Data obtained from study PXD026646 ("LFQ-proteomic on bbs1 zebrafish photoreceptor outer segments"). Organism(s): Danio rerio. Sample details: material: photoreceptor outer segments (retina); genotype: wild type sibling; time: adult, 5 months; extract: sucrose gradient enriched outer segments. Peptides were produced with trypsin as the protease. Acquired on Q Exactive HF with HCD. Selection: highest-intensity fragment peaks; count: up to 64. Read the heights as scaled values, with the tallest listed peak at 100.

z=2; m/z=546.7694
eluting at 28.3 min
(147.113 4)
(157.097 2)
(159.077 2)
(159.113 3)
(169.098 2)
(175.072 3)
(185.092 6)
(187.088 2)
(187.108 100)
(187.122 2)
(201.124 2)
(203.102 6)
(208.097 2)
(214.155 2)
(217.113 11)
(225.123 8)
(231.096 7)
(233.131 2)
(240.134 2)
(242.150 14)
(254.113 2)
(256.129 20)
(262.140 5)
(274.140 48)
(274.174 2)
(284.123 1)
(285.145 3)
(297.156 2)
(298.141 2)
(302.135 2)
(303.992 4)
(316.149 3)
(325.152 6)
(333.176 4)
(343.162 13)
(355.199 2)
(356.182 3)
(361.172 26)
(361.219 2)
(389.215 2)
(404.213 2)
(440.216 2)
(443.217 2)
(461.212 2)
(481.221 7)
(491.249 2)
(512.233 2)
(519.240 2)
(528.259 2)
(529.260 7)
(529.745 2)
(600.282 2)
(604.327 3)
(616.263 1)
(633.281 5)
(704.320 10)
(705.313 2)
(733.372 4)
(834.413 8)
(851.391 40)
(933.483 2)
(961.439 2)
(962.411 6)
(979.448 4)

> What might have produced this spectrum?
IQFANQEDK
Conf.: almost certain
Next best: none found

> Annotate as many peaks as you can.
ion	m/z
y(1)+	147.113
y(2)+	262.140
y(4)+	519.240
y(5)+	633.281
y(6)+	704.320
y(7)+	851.391
y(8)+	979.448
b(2)+	242.150
b(3)+	389.215
y(5)-NH3+	616.263
y(8)-H2O+	961.439
y(8)-NH3+	962.411
y(8)-H2O++	481.221
b(2)-NH3+	225.123
a(2)+	214.155
a(3)+	361.219
internal-QFAN	461.212

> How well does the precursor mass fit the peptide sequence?
Using the theoretical m/z of 546.7696, one obtains an error of -0.4 ppm.

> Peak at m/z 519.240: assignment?
mz=519.240; ion=y(4)+; description=the last 4 residues (QEDK), charge 1+